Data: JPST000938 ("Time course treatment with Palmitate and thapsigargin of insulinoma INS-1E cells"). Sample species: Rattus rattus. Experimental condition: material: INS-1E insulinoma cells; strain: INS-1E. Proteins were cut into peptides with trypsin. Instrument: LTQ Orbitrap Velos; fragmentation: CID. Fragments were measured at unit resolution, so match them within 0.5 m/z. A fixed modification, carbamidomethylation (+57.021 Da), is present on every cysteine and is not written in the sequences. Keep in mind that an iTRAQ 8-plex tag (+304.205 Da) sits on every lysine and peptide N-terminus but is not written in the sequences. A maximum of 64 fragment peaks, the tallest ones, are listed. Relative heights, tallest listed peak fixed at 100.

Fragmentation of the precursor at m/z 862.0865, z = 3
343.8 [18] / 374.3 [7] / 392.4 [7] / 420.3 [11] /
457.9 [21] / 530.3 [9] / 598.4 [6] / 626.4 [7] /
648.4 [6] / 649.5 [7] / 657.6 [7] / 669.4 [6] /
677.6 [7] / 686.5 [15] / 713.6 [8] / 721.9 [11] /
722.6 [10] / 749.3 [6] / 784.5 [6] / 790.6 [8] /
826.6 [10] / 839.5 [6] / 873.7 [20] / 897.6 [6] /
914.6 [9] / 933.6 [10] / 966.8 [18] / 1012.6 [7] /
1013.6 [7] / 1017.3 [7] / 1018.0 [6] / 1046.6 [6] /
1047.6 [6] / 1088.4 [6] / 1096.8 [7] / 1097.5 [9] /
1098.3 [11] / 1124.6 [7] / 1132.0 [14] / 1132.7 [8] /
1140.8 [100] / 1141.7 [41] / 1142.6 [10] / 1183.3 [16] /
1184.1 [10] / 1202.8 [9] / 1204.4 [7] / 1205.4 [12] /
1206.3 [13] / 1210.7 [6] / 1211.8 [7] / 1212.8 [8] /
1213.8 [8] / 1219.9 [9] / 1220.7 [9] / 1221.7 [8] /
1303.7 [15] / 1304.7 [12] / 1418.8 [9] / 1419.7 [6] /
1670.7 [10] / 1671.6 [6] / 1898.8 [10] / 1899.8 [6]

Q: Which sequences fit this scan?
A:
1. SCTGESSENGLEDIDRILER (prob. 99%)

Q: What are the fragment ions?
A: y(5)(2+) (343.8); b(1) (392.4); b(5)(2+) (420.3); y(7)(2+) (457.9); y(4) (530.3); b(10)-H2O(2+) (648.4); b(10)(2+) (657.6); y(5)-NH3 (669.4); y(5) (686.5); y(12)(2+) (721.9); y(6)-NH3 (784.5); b(5) (839.5); y(15)(2+) (873.7); y(7)-NH3 (897.6); y(7) (914.6); y(17)(2+) (966.8); y(8)-NH3 (1012.6); b(7) (1013.6); y(18)(2+) (1017.3); y(19)(2+) (1097.5); b(8)-H2O (1124.6); y(9)-H2O or b(18)(2+) (1140.8); b(19)(2+) (1205.4); b(13) (1670.7); b(13) M+1 (1671.6); b(15) (1898.8); b(15) M+1 (1899.8)

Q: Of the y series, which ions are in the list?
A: y4, y5, y7, y12, y15, y17, y18 and y19.